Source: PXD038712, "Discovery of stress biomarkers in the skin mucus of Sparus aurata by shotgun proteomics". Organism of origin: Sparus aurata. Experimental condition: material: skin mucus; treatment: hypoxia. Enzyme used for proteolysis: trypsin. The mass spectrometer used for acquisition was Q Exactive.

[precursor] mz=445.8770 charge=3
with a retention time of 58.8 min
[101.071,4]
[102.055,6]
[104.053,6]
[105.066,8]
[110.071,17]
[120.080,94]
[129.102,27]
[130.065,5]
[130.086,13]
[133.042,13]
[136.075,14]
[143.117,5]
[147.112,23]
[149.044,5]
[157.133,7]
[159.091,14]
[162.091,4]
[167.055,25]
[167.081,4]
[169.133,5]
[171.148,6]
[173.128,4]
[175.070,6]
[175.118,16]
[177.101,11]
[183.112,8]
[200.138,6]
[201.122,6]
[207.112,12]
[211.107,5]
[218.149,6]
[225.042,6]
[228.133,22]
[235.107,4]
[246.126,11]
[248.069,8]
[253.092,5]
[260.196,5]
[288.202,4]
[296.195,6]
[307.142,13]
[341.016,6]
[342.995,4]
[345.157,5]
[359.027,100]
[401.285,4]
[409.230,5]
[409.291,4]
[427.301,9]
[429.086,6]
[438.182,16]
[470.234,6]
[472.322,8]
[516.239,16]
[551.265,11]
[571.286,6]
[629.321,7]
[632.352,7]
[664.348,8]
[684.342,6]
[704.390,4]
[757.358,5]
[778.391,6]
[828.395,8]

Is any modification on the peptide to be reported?
Yes, namely carbamidomethylation on C3.

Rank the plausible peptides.
FSC[Carbamidomethyl]LAWTHDAK
Estimated confidence: 99%

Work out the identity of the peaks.
147.112: y1
218.149: y2
470.234: y4
571.286: y5
757.358: y6
828.395: y7
235.107: b2
129.102: y1-H2O
130.086: y1-NH3
200.138: y2-H2O
201.122: y2-NH3
207.112: a2
345.157: internal C[Carbamidomethyl]LA
110.071: H immonium
120.080: F immonium
133.042: C(cam) immonium
159.091: W immonium